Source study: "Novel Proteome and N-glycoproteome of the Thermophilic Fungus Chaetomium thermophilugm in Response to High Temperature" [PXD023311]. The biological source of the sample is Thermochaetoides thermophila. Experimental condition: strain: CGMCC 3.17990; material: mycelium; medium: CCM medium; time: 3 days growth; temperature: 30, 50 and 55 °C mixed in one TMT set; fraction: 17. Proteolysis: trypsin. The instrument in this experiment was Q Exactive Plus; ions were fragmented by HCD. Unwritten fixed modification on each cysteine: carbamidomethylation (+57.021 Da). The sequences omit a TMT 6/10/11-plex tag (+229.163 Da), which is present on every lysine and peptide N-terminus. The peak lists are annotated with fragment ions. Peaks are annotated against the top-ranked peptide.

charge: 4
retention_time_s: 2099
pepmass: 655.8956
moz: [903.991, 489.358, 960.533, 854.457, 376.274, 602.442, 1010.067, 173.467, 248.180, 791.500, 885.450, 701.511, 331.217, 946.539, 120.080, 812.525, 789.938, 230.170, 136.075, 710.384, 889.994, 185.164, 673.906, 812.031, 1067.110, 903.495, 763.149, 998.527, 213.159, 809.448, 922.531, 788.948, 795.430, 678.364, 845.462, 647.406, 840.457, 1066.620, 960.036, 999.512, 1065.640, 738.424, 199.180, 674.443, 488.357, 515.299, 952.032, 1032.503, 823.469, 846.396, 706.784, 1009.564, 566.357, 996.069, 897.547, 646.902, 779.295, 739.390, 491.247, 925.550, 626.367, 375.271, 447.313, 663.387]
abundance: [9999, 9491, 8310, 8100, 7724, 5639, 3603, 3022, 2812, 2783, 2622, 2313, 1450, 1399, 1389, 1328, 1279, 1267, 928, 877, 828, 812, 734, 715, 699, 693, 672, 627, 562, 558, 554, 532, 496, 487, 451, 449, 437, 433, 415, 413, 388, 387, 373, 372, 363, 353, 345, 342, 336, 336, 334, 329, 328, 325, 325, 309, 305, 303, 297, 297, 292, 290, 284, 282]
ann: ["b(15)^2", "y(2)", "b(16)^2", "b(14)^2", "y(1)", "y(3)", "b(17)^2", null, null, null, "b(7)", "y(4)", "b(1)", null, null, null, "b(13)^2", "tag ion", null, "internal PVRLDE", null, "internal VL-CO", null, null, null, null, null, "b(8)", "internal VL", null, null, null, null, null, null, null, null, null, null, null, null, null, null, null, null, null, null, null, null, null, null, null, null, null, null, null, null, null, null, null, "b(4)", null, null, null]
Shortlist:
1. TPPTGSDIPVRLDEVLVLLK	99%
Modified residues: only the fixed ones | Chemical formula: C114[13C]8H208N26[15N]2O34 | Theoretical neutral mass: 2619.5617 Da | Mass error: -3.2 ppm | Backbone bonds with an ion: 11 of 19 | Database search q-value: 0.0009 | Protein: Cyclin-D1-binding protein 1-like N-terminal domain-containing protein (CTHT_0046410, G0S9M3) | Protein's organism: Chaetomium thermophilum